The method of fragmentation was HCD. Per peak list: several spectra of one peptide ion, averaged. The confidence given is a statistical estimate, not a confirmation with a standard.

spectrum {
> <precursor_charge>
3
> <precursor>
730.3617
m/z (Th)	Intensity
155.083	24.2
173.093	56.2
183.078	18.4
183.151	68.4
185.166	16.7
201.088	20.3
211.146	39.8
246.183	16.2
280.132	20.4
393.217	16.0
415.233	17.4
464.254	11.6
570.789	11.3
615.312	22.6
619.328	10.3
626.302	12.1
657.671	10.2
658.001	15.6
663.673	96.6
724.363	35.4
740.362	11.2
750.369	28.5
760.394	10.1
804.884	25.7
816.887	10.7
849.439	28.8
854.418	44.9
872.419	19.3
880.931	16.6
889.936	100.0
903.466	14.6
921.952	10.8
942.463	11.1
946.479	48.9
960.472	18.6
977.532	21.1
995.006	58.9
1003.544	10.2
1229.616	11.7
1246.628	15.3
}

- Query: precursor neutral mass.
  The m/z less the proton mass (1.00728), all multiplied by 3, is 2188.063 Da.

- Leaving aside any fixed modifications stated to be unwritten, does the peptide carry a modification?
  Yes, it carries a sodium ion in place of a proton on D9.

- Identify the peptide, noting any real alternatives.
  EAPLAVELDHDKVMNMQVK and a sodium ion in place of a proton (+21.982 Da), position not fixed by the fragments (high, 99%)

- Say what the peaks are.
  [(246.183, "y(2)+"), (619.328, "y(5)+"), (750.369, "y(6)+"), (849.439, "y(7)+"), (977.532, "y(8)+"), (1229.616, "y(10)+"), (615.312, "y(10)++"), (740.362, "y(12)++"), (804.884, "y(13)++"), (854.418, "y(14)++"), (889.936, "y(15)++"), (946.479, "y(16)++"), (995.006, "y(17)++"), (663.673, "y(17)+++"), (201.088, "b(2)+"), (960.472, "b(9)+"), (880.931, "y(15)-H2O++"), (183.078, "b(2)-H2O+"), (280.132, "b(3)-H2O+"), (393.217, "b(4)-H2O+"), (464.254, "b(5)-H2O+"), (942.463, "b(9)-H2O+"), (173.093, "a(2)+"), (724.363, "precursor-H2O+++"), (183.151, "int PL-CO"), (211.146, "int PL")]